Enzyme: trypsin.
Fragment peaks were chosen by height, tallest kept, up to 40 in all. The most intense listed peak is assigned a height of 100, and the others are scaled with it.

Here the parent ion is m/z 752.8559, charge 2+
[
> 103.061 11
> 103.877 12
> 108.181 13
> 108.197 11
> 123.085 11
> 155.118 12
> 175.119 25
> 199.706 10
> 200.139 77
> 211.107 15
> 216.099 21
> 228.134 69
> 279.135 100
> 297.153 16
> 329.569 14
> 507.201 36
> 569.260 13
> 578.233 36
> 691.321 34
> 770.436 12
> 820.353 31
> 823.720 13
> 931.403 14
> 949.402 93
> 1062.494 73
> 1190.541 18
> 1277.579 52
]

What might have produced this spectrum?
NLSQIEQ[Deamidated]LAGC[Carbamidomethyl]DR
P(correct): 99%

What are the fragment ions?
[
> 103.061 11 [?]
> 103.877 12 [?]
> 108.181 13 [?]
> 108.197 11 [?]
> 123.085 11 [?]
> 155.118 12 [?]
> 175.119 25 [y1]
> 199.706 10 [?]
> 200.139 77 [a2]
> 211.107 15 [b2-NH3]
> 216.099 21 [int. SQ]
> 228.134 69 [b2]
> 279.135 100 [?]
> 297.153 16 [b3-H2O]
> 329.569 14 [?]
> 507.201 36 [y4]
> 569.260 13 [?]
> 578.233 36 [y5]
> 691.321 34 [y6]
> 770.436 12 [?]
> 820.353 31 [y7]
> 823.720 13 [?]
> 931.403 14 [y8-H2O]
> 949.402 93 [y8]
> 1062.494 73 [y9]
> 1190.541 18 [y10]
> 1277.579 52 [y11]
]